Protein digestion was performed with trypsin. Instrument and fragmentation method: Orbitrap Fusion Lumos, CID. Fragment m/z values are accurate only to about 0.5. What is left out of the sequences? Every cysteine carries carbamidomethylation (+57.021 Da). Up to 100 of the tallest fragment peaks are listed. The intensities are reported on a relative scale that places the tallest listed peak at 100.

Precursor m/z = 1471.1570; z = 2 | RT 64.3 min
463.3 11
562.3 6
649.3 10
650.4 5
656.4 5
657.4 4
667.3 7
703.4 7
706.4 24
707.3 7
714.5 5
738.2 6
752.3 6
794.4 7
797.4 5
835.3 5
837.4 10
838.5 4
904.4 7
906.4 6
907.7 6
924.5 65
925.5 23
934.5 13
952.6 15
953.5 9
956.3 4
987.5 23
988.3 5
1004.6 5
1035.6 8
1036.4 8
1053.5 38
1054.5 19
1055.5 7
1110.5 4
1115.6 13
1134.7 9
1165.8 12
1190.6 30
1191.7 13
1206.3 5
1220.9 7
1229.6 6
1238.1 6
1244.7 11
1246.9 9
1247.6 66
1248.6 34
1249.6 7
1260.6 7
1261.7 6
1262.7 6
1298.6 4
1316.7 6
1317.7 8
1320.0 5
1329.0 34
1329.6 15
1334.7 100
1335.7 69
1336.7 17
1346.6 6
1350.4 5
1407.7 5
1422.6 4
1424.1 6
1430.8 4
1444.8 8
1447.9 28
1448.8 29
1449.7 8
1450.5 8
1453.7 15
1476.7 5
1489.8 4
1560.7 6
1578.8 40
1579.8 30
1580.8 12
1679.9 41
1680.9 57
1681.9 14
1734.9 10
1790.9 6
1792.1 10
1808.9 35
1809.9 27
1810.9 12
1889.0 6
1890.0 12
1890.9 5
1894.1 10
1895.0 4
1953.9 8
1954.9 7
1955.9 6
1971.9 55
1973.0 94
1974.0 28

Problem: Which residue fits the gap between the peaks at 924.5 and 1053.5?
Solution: gap=129.0; residue=glutamate (E); residue mass=129.0

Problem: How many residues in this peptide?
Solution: Length: 28 residues.

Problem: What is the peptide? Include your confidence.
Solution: GLDYYTGTVYETMLSGHESMGSVSSGGR
Confidence: 99%

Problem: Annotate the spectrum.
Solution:
m/z 463.3: y5+
m/z 562.3: y6+
m/z 649.3: y7+
m/z 706.4: y8+
m/z 837.4: y9+
m/z 924.5: y10+
m/z 1053.5: y11+
m/z 1190.6: y12+
m/z 1247.6: y13+
m/z 1334.7: y14+
m/z 1447.9: y15+
m/z 1578.8: y16+
m/z 1679.9: y17+
m/z 1808.9: y18+
m/z 1971.9: y19+
m/z 1165.8: y23++
m/z 1329.0: y25++
m/z 1262.7: b11+
m/z 1889.0: b17+
m/z 906.4: y10-H2O+
m/z 1035.6: y11-H2O+
m/z 1229.6: y13-H2O+
m/z 1316.7: y14-H2O+
m/z 1317.7: y14-NH3+
m/z 1430.8: y15-NH3+
m/z 1560.7: y16-H2O+
m/z 1790.9: y18-H2O+
m/z 1953.9: y19-H2O+
m/z 752.3: b7-H2O+
m/z 952.6: b9-H2O+
m/z 1115.6: b10-H2O+
m/z 1244.7: b11-H2O+
m/z 1476.7: b13-H2O+
m/z 1036.4: y11-NH3+ or y20++
m/z 650.4: y7+ 13C
m/z 707.3: y8+ 13C
m/z 838.5: y9+ 13C
m/z 925.5: y10+ 13C
m/z 953.5: b9-H2O+ 13C
m/z 1054.5: y11+ 13C
m/z 1191.7: y12+ 13C
m/z 1248.6: y13+ 13C
m/z 1335.7: y14+ 13C
m/z 1448.8: y15+ 13C
m/z 1579.8: y16+ 13C
m/z 1809.9: y18+ 13C

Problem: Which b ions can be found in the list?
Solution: b11 and b17.

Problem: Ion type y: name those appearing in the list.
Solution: y5, y6, y7, y8, y9, y10, y11, y12, y13, y14, y15, y16, y17, y18, y19, y23 and y25.

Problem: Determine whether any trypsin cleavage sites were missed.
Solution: Zero missed sites.

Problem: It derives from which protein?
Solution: Histidine--tRNA ligase (hisS, U1GIY1), residues 285 to 312; it is shared, with other genes numbering 1.